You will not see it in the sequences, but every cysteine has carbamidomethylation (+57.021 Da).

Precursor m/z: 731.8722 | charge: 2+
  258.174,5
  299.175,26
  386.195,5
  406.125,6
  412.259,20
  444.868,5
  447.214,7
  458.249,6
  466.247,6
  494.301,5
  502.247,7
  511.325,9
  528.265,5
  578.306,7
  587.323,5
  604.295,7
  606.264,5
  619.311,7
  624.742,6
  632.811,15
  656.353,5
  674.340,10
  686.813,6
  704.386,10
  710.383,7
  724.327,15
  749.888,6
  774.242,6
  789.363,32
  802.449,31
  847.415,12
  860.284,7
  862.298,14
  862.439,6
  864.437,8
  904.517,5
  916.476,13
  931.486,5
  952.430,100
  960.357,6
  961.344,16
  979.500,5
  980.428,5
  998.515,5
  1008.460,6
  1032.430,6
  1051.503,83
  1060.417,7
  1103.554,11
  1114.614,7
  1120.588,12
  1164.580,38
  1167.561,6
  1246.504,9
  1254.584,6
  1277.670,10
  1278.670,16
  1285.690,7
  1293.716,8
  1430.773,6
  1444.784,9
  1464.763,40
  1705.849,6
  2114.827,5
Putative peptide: GQLIVYDSPVEDK [99%]
PTMs: none | Elemental formula: C65H103N15O23 | Calculated monoisotopic mass: 1461.7351 Da | Mass error: -3.6 ppm | Share of listed intensity explained: 42% | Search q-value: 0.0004 | Protein match: 26S proteasome non-ATPase regulatory subunit 11 (AM587_10015080, W2LL36) | Observed mass: 1461.730 Da
Peak annotations: 299.175 b3 | 412.259 b4 | 494.301 b5-NH3 | 511.325 b5 | 674.340 y6 | 789.363 y7 | 952.430 y8 | 1051.503 y9 | 1164.580 y10 | 1277.670 y11

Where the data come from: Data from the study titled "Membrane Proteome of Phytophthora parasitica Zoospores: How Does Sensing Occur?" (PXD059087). Organism: Phytophthora nicotianae. Protein digestion was performed with trypsin. Spectrometer: timsTOF Pro.